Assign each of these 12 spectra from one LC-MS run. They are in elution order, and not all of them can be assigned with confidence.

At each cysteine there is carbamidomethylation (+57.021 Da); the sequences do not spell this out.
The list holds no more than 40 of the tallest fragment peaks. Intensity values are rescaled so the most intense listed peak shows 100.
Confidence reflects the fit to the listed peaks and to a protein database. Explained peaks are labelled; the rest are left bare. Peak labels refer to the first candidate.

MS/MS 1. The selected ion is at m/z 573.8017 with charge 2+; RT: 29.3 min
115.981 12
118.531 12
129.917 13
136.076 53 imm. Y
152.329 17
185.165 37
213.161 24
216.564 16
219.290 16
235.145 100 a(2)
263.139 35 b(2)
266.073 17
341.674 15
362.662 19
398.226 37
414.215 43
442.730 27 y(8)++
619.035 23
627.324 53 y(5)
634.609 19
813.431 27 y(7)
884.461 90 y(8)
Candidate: YVASVSLHDR (about even, 50%)

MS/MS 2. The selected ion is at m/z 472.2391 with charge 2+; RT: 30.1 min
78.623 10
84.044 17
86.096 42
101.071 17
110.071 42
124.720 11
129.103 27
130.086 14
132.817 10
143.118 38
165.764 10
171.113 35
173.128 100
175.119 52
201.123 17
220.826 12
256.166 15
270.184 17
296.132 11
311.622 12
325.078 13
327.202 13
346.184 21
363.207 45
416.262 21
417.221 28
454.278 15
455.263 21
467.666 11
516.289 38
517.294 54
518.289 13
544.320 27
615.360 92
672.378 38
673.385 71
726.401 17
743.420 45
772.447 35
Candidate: no peptide assigned
Several fragments fit a peptide of similar m/z: AVVGVVAGGGR [z=2] - b(2) at 171.113, y(1) at 175.119, b(3) at 270.184, b(4) at 327.202, y(4) at 346.184, y(5) at 417.221, y(6) at 516.289, y(7) at 615.360, y(8) at 672.378

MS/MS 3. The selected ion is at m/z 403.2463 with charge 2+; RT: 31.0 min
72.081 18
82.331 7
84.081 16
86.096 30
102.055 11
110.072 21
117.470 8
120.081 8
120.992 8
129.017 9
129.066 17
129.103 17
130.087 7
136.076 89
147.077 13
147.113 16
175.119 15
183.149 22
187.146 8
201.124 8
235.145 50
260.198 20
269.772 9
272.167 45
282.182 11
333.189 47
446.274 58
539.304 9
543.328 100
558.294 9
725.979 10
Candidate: none found

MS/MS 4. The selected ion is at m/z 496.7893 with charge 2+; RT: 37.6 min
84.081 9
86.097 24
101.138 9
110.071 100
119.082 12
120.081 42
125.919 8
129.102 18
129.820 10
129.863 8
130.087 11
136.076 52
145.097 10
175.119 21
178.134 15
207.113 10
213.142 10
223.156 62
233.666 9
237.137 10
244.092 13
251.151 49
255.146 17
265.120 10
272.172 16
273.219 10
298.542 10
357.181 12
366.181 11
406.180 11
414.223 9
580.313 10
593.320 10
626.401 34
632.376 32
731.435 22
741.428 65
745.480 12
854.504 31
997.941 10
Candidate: none found

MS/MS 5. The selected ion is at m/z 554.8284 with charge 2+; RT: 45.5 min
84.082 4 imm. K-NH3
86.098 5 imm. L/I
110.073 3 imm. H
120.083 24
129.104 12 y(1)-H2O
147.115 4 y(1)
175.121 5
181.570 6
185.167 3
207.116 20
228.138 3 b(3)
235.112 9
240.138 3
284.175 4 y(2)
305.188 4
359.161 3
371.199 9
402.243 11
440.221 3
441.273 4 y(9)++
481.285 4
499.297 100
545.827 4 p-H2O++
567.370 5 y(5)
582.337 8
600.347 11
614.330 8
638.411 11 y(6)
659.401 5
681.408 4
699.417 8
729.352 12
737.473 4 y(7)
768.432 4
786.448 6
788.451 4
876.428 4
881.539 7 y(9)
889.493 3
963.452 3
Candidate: AGVGSVAGIIHK (highly likely, 90%)
Elemental formula: C49H85N15O14; Precursor mass error: +2.0 ppm; Explained intensity: 20%; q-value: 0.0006; Protein: Histone-lysine N-methyltransferase ASH1L (ASH1L, Q9NR48); Residues: 257-268
Further peaks fit a co-eluting peptide: LKGEATVSFDDPPSAK [z=3] - y(3) at 305.188, b(5) at 499.297, b(6) at 600.347, y(7) at 729.352, b(8) at 786.448, y(9) at 963.452

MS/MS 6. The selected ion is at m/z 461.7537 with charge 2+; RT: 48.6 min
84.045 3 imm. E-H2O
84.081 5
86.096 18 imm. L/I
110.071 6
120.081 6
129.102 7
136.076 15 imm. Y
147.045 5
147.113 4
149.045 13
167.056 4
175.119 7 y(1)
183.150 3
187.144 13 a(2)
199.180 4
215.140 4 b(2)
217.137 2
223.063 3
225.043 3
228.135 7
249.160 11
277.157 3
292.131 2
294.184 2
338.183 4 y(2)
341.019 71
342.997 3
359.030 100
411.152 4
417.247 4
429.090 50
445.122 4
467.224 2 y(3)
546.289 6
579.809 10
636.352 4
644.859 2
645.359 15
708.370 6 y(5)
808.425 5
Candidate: TLQLEYR (less likely, 35%); else IYVEIER at M+1 (less likely, 5%)
More than one sequence is compatible with the scan.

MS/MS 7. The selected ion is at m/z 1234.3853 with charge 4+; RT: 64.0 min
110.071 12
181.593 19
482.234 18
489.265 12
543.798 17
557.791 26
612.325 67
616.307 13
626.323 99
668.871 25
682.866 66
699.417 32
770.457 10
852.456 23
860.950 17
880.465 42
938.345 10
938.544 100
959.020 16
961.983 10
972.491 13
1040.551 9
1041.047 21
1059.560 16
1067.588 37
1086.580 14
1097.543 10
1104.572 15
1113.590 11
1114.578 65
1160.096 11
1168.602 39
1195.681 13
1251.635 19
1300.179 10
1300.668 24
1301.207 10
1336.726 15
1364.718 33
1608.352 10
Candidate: unassigned

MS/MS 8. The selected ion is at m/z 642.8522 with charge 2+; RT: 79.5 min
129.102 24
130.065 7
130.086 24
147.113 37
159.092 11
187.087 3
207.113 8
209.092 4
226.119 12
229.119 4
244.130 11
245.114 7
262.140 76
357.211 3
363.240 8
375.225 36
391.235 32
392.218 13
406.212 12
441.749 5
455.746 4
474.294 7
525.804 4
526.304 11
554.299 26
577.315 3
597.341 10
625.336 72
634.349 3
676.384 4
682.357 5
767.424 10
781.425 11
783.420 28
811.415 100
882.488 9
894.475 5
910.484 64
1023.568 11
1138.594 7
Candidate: unidentified

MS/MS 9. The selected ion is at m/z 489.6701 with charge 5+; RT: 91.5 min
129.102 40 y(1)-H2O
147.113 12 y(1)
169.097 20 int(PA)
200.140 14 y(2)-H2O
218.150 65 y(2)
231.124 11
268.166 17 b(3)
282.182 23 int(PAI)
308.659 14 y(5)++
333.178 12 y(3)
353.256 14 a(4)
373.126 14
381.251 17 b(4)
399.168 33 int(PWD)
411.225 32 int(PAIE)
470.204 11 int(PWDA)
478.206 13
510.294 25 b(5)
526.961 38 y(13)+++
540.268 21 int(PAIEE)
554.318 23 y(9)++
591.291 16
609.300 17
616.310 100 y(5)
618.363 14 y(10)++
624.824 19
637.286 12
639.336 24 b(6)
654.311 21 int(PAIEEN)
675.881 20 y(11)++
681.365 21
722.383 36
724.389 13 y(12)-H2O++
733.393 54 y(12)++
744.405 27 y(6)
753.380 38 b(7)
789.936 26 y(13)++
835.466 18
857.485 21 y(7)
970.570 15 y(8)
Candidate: VPAIEENLLDDKHLLKPWDAK (almost certain, 98%)
Elemental formula: C112H178N28O33; Precursor mass error: +1.2 ppm; Explained intensity: 82%; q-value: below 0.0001; Protein: CREB-regulated transcription coactivator 2 (CRTC2, Q53ET0); Residues: 213-233

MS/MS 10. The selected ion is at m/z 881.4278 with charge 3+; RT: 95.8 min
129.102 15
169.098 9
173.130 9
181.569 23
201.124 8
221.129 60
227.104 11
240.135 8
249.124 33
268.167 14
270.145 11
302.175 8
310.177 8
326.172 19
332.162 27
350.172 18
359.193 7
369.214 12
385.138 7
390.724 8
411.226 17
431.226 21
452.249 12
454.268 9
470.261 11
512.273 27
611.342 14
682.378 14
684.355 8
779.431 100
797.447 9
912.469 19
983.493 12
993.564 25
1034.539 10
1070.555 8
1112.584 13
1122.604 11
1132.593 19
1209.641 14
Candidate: no confident match
Several fragments fit a peptide of similar m/z: TFTVTEKPEVIDASELTPAVTTYK [z=3] - b(2) at 249.124, y(2) at 310.177, b(3) at 350.172, y(3) at 411.226, y(4) at 512.273, y(5) at 611.342, y(6) at 682.378, y(7) at 779.431, y(9) at 993.564, y(10) at 1122.604, b(10) at 1132.593, y(11) at 1209.641

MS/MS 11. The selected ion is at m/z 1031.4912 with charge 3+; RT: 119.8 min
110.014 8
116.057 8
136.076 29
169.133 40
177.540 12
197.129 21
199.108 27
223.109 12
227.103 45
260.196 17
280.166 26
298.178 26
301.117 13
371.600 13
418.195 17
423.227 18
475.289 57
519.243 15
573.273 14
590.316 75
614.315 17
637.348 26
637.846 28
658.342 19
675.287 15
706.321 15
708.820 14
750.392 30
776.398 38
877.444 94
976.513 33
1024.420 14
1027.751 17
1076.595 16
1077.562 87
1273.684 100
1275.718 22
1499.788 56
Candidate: no peptide assigned

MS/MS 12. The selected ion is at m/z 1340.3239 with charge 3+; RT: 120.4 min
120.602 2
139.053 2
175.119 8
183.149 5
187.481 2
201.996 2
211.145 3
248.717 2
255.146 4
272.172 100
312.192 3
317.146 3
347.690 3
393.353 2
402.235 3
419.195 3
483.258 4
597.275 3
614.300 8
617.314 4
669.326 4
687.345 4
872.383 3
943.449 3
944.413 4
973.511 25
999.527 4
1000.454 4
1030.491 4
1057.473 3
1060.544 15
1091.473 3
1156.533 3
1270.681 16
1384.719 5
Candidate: unknown

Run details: The sample was sourced from Homo sapiens. CRTC2 pull-down with Dynabeads from irradiated cells; reduction, alkylation, overnight trypsin digestion; EASY-nLC 1200 C18 nano-LC, 130 min gradient; Orbitrap Eclipse, data-dependent acquisition, MS1 60,000 and MS2 15,000 resolution. Conditions of this sample: strain: HCCLM3; material: cells; treatment: ionizing irradiation; extract: CRTC2 pull-down, tryptic digest. The enzyme used for digestion was trypsin. The measurements used Orbitrap Eclipse as the mass spectrometer and HCD for fragmentation.